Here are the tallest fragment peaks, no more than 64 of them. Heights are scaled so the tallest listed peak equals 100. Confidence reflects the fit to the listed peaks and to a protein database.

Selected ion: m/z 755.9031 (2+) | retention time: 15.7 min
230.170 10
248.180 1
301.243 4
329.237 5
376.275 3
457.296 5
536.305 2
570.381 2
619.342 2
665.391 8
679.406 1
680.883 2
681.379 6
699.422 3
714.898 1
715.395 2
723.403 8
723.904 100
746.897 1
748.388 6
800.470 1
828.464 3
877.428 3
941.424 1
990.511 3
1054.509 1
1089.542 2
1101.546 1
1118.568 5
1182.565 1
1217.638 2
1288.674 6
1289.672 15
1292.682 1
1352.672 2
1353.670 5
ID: [TMT6plex]-VQLEEM[Oxidation]C[Carbamidomethyl]K[TMT6plex] [fairly confident]
Modified residues: a TMT 6/10/11-plex tag on the N-terminus, oxidation on M6, carbamidomethylation on C7 and a TMT 6/10/11-plex tag on K8
Elemental formula: C58[13C]8H113N13[15N]2O20S2
Explained intensity: 71%
Cleavages seen: 7 of 7
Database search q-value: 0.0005
From protein: Alcohol dehydrogenase-like protein (CTHT_0049370, G0SB93)
Position in protein: 297-304
Order not shown by the fragments: none
Interpreted peaks:
230.170 10 cleaved tag
248.180 1 ?
301.243 4 a1
329.237 5 b1
376.275 3 y1
457.296 5 b2
536.305 2 y2
570.381 2 b3
619.342 2 y3-CH4SO
665.391 8 ?
679.406 1 ?
680.883 2 ?
681.379 6 ?
699.422 3 b4
714.898 1 ?
715.395 2 ?
723.403 8 ?
723.904 100 precursor-CH4SO++
746.897 1 precursor-H2O++
748.388 6 y4-CH4SO
800.470 1 a5
828.464 3 b5
877.428 3 y5-CH4SO
941.424 1 y5
990.511 3 y6-CH4SO
1054.509 1 y6
1089.542 2 ?
1101.546 1 ?
1118.568 5 y7-CH4SO
1182.565 1 y7
1217.638 2 ?
1288.674 6 ?
1289.672 15 ?
1292.682 1 ?
1352.672 2 ?
1353.670 5 ?

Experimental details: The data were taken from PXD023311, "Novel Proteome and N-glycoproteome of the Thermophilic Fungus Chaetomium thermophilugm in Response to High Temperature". Species: Thermochaetoides thermophila. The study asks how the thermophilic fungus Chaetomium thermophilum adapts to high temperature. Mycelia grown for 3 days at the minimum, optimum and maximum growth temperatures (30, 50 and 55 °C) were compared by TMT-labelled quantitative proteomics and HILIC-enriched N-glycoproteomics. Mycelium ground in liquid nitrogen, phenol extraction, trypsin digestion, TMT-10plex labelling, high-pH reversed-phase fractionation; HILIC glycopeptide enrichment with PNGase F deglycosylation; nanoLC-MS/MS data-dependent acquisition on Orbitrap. The proteins were cleaved with trypsin. The peptide ions were fragmented by HCD; the mass spectrometer was Q Exactive Plus.